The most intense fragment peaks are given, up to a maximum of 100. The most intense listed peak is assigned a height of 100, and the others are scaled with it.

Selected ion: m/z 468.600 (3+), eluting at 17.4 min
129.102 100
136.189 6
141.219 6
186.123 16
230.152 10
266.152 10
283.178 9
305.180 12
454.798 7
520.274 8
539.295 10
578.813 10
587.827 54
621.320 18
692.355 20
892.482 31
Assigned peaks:
- 305.18: y3 +GTK
- 520.27: y5 +NT
- 621.32: y6 +T
- 692.36: y7 +A
- 892.48: y9 +SI
- 539.30: y10++ +K[Carbamidomethyl]
- 587.83: y11++ +P
- 230.15: b2 +TK
- 578.81: b11++
- 129.10: y1-H2O
- 283.18: internal PK[Carbamidomethyl]
Putative IDs:
1. TKPK[Carbamidomethyl]SIATNTGTK (prob. 90%)
Molecular formula: C59H106N18O21
Calculated mass: 1402.7780 Da
From protein: Prohibitin-1 (PHB1, P40961)
Residues: 73-85
Protein's organism: Saccharomyces cerevisiae

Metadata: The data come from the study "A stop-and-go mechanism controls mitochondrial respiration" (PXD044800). The analysed material came from Saccharomyces cerevisiae. Sample details: material: mitochondria. Digestion was done with trypsin. Data acquired on Orbitrap Exploris 480.